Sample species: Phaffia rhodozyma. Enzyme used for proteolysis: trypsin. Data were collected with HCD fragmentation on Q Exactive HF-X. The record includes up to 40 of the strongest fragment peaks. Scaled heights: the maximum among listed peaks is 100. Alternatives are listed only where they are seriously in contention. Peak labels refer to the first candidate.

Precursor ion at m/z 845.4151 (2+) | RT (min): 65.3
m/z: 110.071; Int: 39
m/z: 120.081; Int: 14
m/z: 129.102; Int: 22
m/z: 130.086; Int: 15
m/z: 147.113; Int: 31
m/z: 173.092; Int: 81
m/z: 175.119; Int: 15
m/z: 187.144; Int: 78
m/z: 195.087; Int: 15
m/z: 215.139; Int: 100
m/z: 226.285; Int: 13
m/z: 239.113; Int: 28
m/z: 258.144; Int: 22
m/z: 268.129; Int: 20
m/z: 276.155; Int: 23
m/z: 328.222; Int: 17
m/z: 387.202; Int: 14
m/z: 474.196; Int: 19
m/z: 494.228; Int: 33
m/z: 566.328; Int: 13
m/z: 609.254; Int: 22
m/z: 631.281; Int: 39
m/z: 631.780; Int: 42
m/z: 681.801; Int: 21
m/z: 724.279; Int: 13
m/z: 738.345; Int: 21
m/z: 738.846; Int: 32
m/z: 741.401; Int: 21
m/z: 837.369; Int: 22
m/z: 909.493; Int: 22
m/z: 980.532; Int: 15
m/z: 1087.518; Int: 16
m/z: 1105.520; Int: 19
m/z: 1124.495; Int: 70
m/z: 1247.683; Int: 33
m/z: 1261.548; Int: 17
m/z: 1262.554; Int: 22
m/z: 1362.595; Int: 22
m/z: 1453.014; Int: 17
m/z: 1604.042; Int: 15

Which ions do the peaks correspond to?
147.113 y1, 276.155 y2, 494.228 y4, 609.254 y5, 724.279 y6, 837.369 y7, 1124.495 y10, 1261.548 y11, 631.281 y11^2, 1362.595 y12, 681.801 y12^2, 738.345 y13^2, 215.139 b2, 328.222 b3, 566.328 b5, 129.102 y1-H2O, 130.086 y1-NH3, 258.144 y2-H2O, 187.144 a2, 195.087 int. HG, 239.113 int. TH, 110.071 imm H, 631.780 y11^2 M+1, 738.846 y13^2 M+1, 1262.554 y11 M+1

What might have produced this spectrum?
{"TIITHGMVLDDSMEK": "almost certain, 99%"}

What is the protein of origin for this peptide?
isoleucine--tRNA ligase (A0A0F7SEW6), residues 733 to 747.